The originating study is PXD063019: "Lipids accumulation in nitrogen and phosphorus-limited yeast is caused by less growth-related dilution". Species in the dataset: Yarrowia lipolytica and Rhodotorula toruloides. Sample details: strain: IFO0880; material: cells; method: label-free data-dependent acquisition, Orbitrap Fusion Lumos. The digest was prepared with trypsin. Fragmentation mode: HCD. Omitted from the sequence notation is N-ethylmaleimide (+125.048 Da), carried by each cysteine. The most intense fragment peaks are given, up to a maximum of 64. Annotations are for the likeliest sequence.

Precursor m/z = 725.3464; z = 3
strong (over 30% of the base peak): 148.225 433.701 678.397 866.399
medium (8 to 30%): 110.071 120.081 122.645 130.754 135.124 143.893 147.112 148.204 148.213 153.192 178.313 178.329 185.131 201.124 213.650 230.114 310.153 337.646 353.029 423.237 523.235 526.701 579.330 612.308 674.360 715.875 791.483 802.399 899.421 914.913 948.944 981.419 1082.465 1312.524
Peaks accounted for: H immonium 110.071 | y1 147.112 | int. AI 185.131 | b3 310.153 | b4 423.237 | y7^2 433.701 | y4 523.235 | b6 579.330 | b7 678.397 | b8 791.483 | y7-CH4SO 802.399 | y7 866.399 | b18^2 948.944 | y8 981.419 | y9 1082.465 | y11 1312.524
Leading candidate: THAIVGVLADDTDPM(+15.99)VNMMK [0.90] / THAIVGVLADDTDPMVNM(+15.99)MK [0.05]
The doubt is over which residue is modified.
Elemental formula: C91H152N24O31S3
Monoisotopic mass: 2173.0217 Da
Mass error: -2.0 ppm
Intensity explained: 54%
Bond coverage: 12 of 19
Stretches of unproven order: T1-A3, V5-G6, P14-V16, N17-M18